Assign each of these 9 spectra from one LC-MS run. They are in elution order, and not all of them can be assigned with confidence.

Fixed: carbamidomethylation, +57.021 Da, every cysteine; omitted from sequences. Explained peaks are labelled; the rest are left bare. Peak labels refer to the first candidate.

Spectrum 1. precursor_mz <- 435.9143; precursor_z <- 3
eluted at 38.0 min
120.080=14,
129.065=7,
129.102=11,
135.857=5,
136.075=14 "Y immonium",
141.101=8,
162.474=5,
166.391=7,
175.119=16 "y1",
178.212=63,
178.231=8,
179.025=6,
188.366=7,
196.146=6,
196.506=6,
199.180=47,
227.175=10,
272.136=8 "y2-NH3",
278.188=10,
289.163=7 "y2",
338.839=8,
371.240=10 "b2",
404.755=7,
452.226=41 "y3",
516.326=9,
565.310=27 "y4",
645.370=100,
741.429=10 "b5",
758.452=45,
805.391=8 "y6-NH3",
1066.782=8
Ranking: {"KK(+114.04)LEQLYNR": "65%", "K(+114.04)KLEQLYNR": "35%"}

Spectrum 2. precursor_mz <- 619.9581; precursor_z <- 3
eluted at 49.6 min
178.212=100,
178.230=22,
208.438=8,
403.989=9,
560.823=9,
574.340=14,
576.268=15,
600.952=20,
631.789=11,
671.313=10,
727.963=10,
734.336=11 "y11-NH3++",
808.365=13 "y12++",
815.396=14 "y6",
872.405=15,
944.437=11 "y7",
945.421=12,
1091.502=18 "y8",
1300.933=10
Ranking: {"K(+114.04)MQQHFEFEYQTK": "90%"}
Precursor error: +0.5 ppm; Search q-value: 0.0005

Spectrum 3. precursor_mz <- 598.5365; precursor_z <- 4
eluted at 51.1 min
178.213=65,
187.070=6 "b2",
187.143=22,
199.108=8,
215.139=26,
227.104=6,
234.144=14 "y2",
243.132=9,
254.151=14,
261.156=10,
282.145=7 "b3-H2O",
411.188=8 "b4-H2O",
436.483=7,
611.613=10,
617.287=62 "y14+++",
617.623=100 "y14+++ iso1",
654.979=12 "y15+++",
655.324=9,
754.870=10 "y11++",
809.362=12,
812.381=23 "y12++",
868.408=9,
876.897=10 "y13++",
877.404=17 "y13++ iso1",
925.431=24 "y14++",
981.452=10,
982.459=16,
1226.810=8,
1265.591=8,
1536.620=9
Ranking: {"EGLELPEDEEEKK(+114.04)KMEESK": "30%", "EGLELPEDEEEKKK(+114.04)MEESK": "30%", "EGLELPEDEEEK(+114.04)KKMEESK": "25%"}

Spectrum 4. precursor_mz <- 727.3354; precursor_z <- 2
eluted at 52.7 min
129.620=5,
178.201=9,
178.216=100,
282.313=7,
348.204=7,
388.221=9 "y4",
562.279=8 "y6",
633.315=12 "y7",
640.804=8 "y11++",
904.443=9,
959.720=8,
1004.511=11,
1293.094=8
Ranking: {"(+42.01)-MFEEK(+114.04)ASSPSGK": "90%"}
Precursor error: +0.5 ppm; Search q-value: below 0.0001

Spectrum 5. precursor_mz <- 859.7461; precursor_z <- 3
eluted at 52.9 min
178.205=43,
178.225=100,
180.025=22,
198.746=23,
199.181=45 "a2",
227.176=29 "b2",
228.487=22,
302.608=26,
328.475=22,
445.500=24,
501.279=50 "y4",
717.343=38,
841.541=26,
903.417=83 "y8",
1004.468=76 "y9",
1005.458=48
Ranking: {"IISANGCK(+114.04)VDNSSLTGESEPQTR": "60%"}

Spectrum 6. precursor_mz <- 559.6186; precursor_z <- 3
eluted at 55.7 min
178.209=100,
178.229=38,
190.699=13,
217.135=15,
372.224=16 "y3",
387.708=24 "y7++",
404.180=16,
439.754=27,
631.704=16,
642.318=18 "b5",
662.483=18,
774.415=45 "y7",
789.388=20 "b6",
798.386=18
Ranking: {"K(+114.04)VEGNFNPFASPQK": "90%"}
Precursor error: +1.3 ppm; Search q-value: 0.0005

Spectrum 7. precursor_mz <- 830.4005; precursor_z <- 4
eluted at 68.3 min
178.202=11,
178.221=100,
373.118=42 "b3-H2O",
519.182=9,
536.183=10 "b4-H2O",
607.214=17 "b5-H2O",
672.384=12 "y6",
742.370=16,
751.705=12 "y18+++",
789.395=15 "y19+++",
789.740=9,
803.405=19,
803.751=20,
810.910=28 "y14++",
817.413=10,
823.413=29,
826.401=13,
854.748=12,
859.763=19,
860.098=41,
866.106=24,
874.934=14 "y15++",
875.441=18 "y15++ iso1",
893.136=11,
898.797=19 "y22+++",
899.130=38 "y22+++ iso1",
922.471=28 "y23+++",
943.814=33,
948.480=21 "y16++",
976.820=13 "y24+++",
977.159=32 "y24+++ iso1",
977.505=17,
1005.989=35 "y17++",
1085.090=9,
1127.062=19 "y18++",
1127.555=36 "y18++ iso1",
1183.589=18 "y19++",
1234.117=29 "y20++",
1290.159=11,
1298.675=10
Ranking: {"ENM(+15.99)YAVQTLK(+114.04)DFQYVDRDGKDQGVNVR": "90%"}
Precursor error: -0.2 ppm; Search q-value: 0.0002

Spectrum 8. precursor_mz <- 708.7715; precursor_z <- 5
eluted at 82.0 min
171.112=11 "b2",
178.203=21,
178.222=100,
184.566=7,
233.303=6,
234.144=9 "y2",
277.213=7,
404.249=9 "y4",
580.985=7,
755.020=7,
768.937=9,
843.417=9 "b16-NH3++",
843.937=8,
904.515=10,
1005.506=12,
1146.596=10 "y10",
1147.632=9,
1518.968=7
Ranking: {"VANDNAPEHALRPGFLSTFALATDQGSK(+114.04)LGLSK": "60%"}

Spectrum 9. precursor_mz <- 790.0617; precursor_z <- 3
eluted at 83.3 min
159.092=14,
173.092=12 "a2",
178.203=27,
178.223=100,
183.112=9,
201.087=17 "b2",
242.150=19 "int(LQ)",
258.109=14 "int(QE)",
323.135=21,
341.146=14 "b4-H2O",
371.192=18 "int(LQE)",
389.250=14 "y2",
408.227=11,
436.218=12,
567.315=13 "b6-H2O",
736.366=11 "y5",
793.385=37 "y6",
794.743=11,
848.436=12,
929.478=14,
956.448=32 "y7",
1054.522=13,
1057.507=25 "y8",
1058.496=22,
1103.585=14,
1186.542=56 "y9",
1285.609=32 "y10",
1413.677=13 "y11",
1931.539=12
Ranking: {"EAASILQELQVETYGSMEK(+114.04)K": "90%"}
Precursor error: +0.2 ppm; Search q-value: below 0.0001

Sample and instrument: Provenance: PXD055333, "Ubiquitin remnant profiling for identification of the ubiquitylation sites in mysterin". organism=Homo sapiens. Sample conditions: strain: HEK293T; material: cells; genotype: mysterin ATPase mutant (K2426A/K2775A) overexpression; extract: K-ε-GG ubiquitin remnant peptide enrichment. Proteolytic enzyme: trypsin. Instrument: Orbitrap Fusion Lumos (fragmentation by HCD).